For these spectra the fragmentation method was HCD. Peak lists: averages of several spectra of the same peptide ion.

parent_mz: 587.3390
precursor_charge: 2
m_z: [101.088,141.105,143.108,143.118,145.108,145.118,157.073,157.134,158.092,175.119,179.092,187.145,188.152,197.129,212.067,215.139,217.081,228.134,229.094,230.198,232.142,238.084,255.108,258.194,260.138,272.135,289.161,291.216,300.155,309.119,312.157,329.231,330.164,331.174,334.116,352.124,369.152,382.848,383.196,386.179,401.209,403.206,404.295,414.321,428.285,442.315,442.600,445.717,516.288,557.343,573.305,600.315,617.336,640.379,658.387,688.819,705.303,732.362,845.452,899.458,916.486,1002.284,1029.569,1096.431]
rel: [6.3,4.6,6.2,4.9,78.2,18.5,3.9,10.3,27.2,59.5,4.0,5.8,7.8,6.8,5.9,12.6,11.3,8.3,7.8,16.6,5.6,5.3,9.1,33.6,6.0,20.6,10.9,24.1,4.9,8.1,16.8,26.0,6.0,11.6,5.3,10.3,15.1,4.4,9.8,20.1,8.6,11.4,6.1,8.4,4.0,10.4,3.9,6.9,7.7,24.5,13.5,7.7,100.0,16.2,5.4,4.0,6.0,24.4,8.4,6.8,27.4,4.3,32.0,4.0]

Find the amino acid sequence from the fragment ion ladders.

The precursor at m/z 587.3390, charge 2+, has a neutral mass of 1172.663 Da.

y series, read from the C-terminus, starting from water plus a proton (19.018):
y1 175.119: +156.101 = R
y2 289.161: +114.042 = N
y3 403.206: +114.045 = N
y4 516.288: +113.082 = L/I
y5 617.336: +101.048 = T
y6 732.362: +115.026 = D
y7 845.452: +113.090 = L/I
y8 916.486: +71.034 = A
Beyond the last y ion, up to the whole peptide (MH+): 257.18 = L/I with the terminal +144.10

b series, read from the N-terminus, beginning at a proton (1.007):
b1 258.194: +257.187 = L/I with the terminal +144.10
b2 329.231: +71.037 = A
b3 442.315: +113.084 = L/I
b4 557.343: +115.028 = D
b5 658.387: +101.044 = T

With a calculated mass of 1172.664 Da, [iTRAQ4plex]-LAIDTLNNR is the matched peptide. Caveat: nothing in these steps tells L from I.

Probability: 0.99
Annotation:
m/z 617.336: y5
m/z 145.108: whole tag
m/z 175.119: y1
m/z 258.194: b1
m/z 916.486: y8
m/z 158.092: y1-NH3
m/z 329.231: b2
m/z 557.343: b4
m/z 732.362: y6
m/z 272.135: y2-NH3
m/z 386.179: y3-NH3
m/z 312.157: int IDT-H2O
m/z 230.198: a1
m/z 640.379: b5-H2O
m/z 215.139: int TL
m/z 403.206: y3
m/z 217.081: int DT
m/z 289.161: y2
m/z 442.315: b3
m/z 401.209: int AIDT
m/z 845.452: y7
m/z 414.321: a3
m/z 228.134: int LN
m/z 229.094: int NN
m/z 516.288: y4
m/z 600.315: y5-NH3
m/z 197.129: int TL-H2O
m/z 899.458: y8-NH3
m/z 330.164: int IDT
m/z 187.145: int TL-CO
m/z 658.387: b5
m/z 300.155: int AID